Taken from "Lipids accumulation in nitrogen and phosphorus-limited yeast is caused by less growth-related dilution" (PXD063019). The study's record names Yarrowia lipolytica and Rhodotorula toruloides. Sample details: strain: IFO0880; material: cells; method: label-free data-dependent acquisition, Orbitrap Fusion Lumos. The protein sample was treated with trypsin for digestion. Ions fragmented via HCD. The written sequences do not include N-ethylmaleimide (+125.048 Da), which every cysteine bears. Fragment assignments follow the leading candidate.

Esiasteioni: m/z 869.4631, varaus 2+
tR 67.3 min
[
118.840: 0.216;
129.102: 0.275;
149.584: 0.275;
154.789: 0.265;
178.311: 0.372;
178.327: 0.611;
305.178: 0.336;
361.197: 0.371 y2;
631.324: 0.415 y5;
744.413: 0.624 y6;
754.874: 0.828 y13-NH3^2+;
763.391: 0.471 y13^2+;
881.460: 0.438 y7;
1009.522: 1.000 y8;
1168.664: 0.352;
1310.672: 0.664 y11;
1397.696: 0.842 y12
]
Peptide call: IVQSGMIQHLAQAWR
Confidence: 0.99
Also possible: none in contention
Mods: none
Molecular formula: C77H124N24O20S
Neutral mass: 1736.912 Da